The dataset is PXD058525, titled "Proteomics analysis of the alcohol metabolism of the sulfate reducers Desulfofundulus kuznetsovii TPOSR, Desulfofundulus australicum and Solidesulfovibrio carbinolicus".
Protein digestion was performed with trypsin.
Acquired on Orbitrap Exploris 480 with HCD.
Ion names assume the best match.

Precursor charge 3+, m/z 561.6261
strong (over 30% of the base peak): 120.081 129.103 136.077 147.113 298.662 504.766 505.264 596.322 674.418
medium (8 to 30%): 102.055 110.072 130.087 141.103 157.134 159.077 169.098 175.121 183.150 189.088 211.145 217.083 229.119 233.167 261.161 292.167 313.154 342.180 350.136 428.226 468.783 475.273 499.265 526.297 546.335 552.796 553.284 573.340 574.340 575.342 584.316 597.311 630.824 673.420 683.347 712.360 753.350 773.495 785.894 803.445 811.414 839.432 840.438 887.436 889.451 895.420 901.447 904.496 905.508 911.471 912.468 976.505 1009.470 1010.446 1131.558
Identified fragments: 147.11 y1 +K, 428.23 y4 +GSH, 499.27 y5 +A, 596.32 y6 +P, 298.66 y6^2, 683.35 y7 +S, 342.18 y7^2, 839.43 y9 +GV, 1131.56 y11 +YE, 261.16 b2 +IF, 901.45 b7, 129.10 y1-18, 130.09 y1-17, 233.17 a2, 313.15 int SPAG, 350.14 int YEG, 102.06 E immonium, 110.07 H immonium, 120.08 F immonium, 136.08 Y immonium
Match: IFYKYEGVSPAGSHK
Estimated confidence: very strong, 99%
Chemical formula: C79H115N19O22 | Precursor mass error: +6.0 ppm | Share of listed intensity explained: 40% | Backbone bonds with an ion: 9 of 14 | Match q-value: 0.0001 | Precursor neutral mass: 1681.856 Da | Order not fixed by the main ion series: I1-F2, Y3-K4, Y5-E6, G12-H14